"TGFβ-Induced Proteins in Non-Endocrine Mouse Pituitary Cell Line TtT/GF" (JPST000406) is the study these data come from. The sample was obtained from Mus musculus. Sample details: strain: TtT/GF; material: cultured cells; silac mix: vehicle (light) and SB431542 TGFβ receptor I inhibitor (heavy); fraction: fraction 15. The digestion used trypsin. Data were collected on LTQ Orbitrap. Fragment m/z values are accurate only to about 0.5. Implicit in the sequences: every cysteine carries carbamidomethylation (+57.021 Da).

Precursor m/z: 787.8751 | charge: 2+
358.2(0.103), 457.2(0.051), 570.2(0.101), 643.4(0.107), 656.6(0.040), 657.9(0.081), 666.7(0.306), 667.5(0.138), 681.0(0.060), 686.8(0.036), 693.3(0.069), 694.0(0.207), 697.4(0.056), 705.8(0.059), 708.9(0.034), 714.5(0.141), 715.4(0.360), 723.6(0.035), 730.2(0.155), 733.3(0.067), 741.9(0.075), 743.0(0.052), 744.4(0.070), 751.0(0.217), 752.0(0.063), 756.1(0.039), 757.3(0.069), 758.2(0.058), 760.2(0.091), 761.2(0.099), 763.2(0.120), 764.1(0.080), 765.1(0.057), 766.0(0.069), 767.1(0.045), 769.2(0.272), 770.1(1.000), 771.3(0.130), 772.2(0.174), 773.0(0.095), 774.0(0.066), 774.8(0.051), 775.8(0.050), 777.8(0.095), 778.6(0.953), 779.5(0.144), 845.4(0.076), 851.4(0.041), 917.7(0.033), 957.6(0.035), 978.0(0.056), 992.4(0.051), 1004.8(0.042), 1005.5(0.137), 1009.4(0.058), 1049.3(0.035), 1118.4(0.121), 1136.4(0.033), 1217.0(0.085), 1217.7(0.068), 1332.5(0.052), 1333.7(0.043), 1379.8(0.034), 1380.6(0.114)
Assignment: GHYVLCDFGSATNK[Label:13C(6)] - high, 99%
Elemental formula: C62[13C]6H101N19O22S | Theoretical neutral mass: 1573.7291 Da | Precursor error: +4.2 ppm | Matched intensity: 25% | Bonds covered: 7 of 13 | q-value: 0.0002 | Source protein: AP2-associated protein kinase 1 (Aak1, Q3UHJ0)
Ions assigned:
778.6,prec-H2O^2+
730.2,b6 or y7
1005.5,y9
1118.4,y10
1380.6,y12
358.2,b3
570.2,b5
992.4,b8
457.2,b4
1049.3,b9
1136.4,b10